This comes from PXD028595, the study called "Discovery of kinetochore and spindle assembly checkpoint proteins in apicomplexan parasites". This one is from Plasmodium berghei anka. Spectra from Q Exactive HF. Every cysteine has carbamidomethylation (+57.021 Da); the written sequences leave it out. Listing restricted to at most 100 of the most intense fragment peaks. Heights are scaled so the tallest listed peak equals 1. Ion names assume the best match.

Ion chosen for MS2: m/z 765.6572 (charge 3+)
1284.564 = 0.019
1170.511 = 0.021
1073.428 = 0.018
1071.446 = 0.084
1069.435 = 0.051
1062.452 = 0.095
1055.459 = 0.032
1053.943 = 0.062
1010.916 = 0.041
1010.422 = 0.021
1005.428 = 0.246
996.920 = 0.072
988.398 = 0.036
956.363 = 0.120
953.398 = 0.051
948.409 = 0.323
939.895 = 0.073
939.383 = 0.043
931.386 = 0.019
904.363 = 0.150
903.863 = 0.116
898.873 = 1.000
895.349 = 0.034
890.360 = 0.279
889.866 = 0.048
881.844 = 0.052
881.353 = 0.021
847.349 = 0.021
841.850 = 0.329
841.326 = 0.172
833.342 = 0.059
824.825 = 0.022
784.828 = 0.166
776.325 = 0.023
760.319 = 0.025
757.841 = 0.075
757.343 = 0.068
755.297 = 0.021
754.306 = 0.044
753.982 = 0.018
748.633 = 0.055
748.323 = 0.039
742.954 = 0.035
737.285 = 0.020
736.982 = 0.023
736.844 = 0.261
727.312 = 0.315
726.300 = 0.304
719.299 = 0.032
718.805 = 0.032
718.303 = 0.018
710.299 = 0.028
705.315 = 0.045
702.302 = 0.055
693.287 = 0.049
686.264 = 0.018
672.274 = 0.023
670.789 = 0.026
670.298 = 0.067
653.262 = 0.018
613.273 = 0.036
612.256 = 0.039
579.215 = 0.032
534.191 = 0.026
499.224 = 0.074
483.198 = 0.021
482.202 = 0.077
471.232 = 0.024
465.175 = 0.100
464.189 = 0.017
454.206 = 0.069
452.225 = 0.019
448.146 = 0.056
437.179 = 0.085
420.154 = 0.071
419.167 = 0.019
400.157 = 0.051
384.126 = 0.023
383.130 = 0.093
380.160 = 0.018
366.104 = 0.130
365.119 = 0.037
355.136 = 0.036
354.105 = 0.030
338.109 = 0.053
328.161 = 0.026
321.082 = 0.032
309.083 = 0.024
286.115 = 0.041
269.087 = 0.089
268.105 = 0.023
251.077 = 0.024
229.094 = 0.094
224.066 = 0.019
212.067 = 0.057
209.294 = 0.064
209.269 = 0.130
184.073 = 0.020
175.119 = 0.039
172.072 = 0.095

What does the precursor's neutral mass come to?
Neutral mass: 2293.950 Da; formula: (m/z − 1.00728) × 3.

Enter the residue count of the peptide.
A total of 19 residues.

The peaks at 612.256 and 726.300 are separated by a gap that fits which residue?
Peak-to-peak difference 114.044; matches asparagine (N), residue mass 114.043.

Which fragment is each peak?
y1: 175.119
y3: 452.225
y4: 612.256
y5: 726.300
y6: 841.326
y8: 1069.435
y12²⁺: 784.828
y13²⁺: 841.850
y14²⁺: 898.873
y15²⁺: 948.409
y16²⁺: 1005.428
y17²⁺: 1062.452
b2: 172.072
b3: 286.115
b4: 400.157
b5: 499.224
b6: 613.273
b7: 727.312
y5-NH3²⁺: 355.136
y14-H2O²⁺: 889.866
y14-NH3²⁺: 890.360
y15-NH3²⁺: 939.895
y16-NH3²⁺: 996.920
y17-NH3²⁺: 1053.943
b3-H2O: 268.105
b3-NH3: 269.087
b4-NH3: 383.130
b5-NH3: 482.202
b14-H2O²⁺: 776.325
a5: 471.232
internal NN: 229.094
internal NNV: 328.161
b4-NH3 13C: 384.126
b5-NH3 13C: 483.198

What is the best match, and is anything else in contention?
GNNNVNNDNNRIDDNCNYR (confident, 99%)